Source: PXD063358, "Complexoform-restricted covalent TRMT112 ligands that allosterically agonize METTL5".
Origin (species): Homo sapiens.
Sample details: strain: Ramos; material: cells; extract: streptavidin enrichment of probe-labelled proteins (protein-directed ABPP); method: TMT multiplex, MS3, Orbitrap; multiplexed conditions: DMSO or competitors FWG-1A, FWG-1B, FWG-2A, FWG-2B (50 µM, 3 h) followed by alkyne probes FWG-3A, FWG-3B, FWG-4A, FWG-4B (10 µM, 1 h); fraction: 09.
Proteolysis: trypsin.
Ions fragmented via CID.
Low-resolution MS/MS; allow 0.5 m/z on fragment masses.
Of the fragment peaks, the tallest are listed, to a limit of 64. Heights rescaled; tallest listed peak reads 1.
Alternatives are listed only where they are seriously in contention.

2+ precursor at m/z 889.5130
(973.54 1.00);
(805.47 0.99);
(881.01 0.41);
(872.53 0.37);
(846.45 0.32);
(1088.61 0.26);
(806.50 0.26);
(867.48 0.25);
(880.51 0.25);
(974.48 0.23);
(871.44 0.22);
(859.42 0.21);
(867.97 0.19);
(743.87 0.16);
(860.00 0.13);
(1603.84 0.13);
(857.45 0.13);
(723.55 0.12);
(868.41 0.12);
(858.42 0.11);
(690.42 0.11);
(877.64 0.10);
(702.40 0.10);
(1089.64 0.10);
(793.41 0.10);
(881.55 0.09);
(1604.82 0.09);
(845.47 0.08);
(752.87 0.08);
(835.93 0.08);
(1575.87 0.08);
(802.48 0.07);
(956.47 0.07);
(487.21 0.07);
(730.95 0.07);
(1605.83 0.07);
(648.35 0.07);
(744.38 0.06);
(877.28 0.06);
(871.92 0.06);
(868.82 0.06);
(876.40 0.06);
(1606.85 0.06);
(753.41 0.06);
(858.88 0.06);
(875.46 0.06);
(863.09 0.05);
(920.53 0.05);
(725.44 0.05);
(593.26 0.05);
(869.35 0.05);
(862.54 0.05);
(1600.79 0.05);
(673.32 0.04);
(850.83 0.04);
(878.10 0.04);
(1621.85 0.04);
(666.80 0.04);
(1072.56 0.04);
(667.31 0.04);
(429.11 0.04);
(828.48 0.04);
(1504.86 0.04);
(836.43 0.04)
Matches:
1. [+304.2071]-TQRPADVIFATVR (confidence 99%)
Chemical formula: C73[13C]7H133N21[15N]2O22 | Theoretical neutral mass: 1777.0171 Da | Cleavages seen: 8 of 12 | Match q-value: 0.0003 | Source protein: DNA replication licensing factor MCM7 (MCM7, P33993) | Protein's organism: Homo sapiens | Observed mass: 1777.011 Da | Residues the ladder does not order: T1-R3, P4-A5, F9-A10
Peak identities:
593.26: y5
805.47: y7
920.53: y8
1088.61: y10
690.42: b3
973.54: b6
1072.56: b7
702.40: b10(2+)
1504.86: b11
752.87: b11(2+)
1603.84: b12
802.48: b12(2+)
673.32: b3-17
956.47: b6-17
1575.87: a12
880.51: prec-18(2+)
806.50: y7+i
1089.64: y10+i
1604.82: b12+i